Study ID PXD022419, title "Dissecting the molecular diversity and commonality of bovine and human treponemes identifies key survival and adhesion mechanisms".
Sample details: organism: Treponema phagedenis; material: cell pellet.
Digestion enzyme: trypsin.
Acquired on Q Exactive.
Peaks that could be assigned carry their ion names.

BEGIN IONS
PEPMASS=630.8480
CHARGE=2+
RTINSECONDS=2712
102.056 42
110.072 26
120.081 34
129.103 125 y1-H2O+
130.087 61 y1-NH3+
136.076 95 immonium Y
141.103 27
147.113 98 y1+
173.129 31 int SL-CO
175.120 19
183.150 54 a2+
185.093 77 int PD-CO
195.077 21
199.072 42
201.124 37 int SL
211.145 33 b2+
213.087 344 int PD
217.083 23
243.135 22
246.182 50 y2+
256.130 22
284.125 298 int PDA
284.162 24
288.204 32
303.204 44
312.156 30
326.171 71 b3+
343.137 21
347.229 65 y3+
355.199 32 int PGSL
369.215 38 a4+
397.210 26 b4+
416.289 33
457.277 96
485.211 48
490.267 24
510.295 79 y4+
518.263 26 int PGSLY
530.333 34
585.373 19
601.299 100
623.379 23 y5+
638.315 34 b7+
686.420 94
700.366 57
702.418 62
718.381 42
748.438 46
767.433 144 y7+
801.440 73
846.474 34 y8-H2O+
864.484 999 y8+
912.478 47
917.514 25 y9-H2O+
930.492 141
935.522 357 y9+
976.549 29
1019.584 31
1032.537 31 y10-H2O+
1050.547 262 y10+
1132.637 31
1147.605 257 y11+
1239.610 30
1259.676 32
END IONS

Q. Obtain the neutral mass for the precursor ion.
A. 1259.681 Da, the result of (m/z minus 1.00728) times 2.

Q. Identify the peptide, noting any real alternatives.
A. IPDAPGSLYTVK, very strong
Probably mixed in: NPGTNYLGVEVYKPGVGK (3+, m/z 631.34): y3+ 303.204, y5+ 457.277, y6+ 585.373, y7+ 748.438, y9+ 976.549, y11+ 1132.637